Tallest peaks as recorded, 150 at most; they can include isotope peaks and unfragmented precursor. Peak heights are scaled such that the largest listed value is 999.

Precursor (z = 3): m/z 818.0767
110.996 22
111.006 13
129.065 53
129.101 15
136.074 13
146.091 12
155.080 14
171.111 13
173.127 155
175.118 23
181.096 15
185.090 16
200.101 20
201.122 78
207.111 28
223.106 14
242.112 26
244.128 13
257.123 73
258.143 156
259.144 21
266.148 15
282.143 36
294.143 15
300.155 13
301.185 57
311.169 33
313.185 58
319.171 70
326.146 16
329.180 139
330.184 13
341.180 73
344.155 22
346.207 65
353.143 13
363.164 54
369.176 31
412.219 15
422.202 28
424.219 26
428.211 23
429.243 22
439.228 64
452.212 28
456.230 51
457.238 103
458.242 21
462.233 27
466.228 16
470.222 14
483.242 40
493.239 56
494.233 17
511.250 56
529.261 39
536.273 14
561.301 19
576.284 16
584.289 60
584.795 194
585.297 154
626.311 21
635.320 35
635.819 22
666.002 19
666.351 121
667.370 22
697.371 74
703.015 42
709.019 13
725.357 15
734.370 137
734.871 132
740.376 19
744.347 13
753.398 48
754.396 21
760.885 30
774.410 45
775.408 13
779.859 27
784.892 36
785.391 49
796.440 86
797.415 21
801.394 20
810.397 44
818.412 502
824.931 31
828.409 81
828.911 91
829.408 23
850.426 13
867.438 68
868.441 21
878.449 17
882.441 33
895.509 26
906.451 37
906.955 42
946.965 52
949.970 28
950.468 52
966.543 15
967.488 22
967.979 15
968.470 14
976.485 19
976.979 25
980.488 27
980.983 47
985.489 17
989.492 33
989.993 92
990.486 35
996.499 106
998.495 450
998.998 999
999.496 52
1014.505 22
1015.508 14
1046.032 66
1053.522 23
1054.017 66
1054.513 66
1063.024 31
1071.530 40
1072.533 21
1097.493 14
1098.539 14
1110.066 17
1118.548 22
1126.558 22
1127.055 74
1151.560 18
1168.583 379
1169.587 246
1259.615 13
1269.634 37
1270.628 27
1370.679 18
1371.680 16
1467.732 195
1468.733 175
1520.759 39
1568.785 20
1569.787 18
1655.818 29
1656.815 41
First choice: SLGAQPSGVSTPTTPGFNSPIHGSR (99%)
Modifications: none | Error: -2.4 ppm | Share of listed intensity explained: 71% | Bond coverage: 19 of 24 | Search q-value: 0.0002 | Measured neutral mass: 2451.208 Da | Order not fixed by the main ion series: S1-L2, G8-V9, S19-I21, G23-S24
Identified fragments: 175.118 (y1) | 319.171 (y3) | 456.230 (y4) | 753.398 (y7) | 867.438 (y8) | 1014.505 (y9) | 1071.530 (y10) | 536.273 (y10++) | 1168.583 (y11) | 584.795 (y11++) | 1269.634 (y12) | 635.320 (y12++) | 1370.679 (y13) | 1467.732 (y14) | 734.370 (y14++) | 1568.785 (y15) | 784.892 (y15++) | 1655.818 (y16) | 828.409 (y16++) | 906.451 (y18++) | 949.970 (y19++) | 998.495 (y20++) | 1126.558 (y23++) | 201.122 (b2) | 258.143 (b3) | 329.180 (b4) | 457.238 (b5) | 797.415 (b9) | 985.489 (b11) | 850.426 (y8-NH3) | 996.499 (y9-H2O) | 1053.522 (y10-H2O) | 1151.560 (y11-NH3) | 576.284 (y11-NH3++) | 626.311 (y12-H2O++) | 725.357 (y14-H2O++) | 989.492 (y20-H2O++) | 989.993 (y20-NH3++) | 1054.017 (y21-NH3++) | 311.169 (b4-H2O) | 439.228 (b5-H2O) | 967.488 (b11-H2O) | 173.127 (a2) | 301.185 (a4) | 429.243 (a5) | 129.065 (GA internal) | 155.080 (PG internal) | 171.111 (LG internal) | 185.090 (PS internal) | 200.101 (AQ internal) | 242.112 (PSG internal) | 244.128 (SGV internal) | 257.123 (GAQ internal) | 282.143 (TPT-H2O internal) | 300.155 (TPT internal) | 341.180 (PSGV internal) | 412.219 (NSPI internal) | 428.211 (PSGVS internal) | 529.261 (PSGVST internal) | 330.184 (b4 13C) | 458.242 (b5 13C) | 585.297 (y11++ 13C) | 635.819 (y12++ 13C) | 734.871 (y14++ 13C) | 754.396 (y7 13C) | 785.391 (y15++ 13C) | 828.911 (y16++ 13C) | 829.408 (y16++ 13C2) | 868.441 (y8 13C) | 906.955 (y18++ 13C) | 950.468 (y19++ 13C) | 990.486 (y20-NH3++ 13C) | 998.998 (y20++ 13C) | 999.496 (y20++ 13C2) | 1015.508 (y9 13C) | 1054.513 (y21-NH3++ 13C) | 1072.533 (y10 13C) | 1169.587 (y11 13C) | 1270.628 (y12 13C) | 1371.680 (y13 13C) | 1468.733 (y14 13C) | 1569.787 (y15 13C) | 1656.815 (y16 13C)

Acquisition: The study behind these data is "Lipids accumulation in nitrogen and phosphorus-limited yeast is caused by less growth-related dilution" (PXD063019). The study covers Yarrowia lipolytica and Rhodotorula toruloides. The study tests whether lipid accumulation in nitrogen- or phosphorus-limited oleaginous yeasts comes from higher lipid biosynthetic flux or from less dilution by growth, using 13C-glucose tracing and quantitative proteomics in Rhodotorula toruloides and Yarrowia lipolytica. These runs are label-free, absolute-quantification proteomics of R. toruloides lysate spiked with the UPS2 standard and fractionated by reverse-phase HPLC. Experimental condition: strain: IFO0880; material: cells; method: label-free data-dependent acquisition, Orbitrap Fusion Lumos. The proteins were cleaved with trypsin. Fragmentation: HCD.